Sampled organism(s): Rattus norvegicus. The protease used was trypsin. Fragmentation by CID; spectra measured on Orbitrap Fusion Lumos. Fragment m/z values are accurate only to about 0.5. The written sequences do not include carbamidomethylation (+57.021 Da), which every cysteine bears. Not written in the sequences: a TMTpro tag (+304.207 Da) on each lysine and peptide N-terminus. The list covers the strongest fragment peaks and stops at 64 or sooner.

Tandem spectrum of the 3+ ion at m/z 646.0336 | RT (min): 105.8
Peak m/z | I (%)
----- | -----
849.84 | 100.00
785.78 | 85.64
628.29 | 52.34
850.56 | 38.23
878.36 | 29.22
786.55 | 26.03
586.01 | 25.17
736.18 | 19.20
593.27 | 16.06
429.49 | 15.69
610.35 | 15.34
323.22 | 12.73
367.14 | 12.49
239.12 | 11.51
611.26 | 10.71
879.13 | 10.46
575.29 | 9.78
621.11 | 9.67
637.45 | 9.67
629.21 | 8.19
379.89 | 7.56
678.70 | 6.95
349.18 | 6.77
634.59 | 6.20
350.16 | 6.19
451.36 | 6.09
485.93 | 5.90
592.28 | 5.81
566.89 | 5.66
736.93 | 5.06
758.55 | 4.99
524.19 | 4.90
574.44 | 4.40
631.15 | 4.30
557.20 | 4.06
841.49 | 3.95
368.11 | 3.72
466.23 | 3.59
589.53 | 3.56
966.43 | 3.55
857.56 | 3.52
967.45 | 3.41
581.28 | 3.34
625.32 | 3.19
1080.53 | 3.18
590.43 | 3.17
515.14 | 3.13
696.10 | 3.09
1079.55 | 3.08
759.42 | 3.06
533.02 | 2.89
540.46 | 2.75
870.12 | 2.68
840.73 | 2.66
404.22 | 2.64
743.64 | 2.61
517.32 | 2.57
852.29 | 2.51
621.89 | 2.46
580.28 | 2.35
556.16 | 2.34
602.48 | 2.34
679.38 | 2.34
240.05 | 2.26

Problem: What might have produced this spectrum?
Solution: VIQIVINRDDVQGY - 0.99

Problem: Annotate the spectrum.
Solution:
y2: 239.12
y3: 367.14
y4: 466.23
y5: 581.28
y7: 852.29
y8: 966.43
y9: 1079.55
y9²⁺: 540.46
b1: 404.22
b2: 517.32
b3²⁺: 323.22
b4: 758.55
b5: 857.56
b5²⁺: 429.49
b8²⁺: 621.11
b10²⁺: 736.18
b11²⁺: 785.78
b12²⁺: 849.84
b13²⁺: 878.36
y3-H2O: 349.18
y11-H2O²⁺: 637.45
b3-NH3: 628.29
y3 isotope: 368.11
b3-NH3 isotope: 629.21
b4 isotope: 759.42

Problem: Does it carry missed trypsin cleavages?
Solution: missed=1; after R8.

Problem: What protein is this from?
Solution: AP-2 complex subunit alpha-2 (Ap2a2, P18484), residues 464 to 477.

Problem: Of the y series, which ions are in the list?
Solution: y2, y3, y4, y5, y7, y8 and y9.

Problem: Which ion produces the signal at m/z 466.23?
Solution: The peak at m/z 466.23 comes from y4, that is, the last 4 residues (VQGY), charge 1+.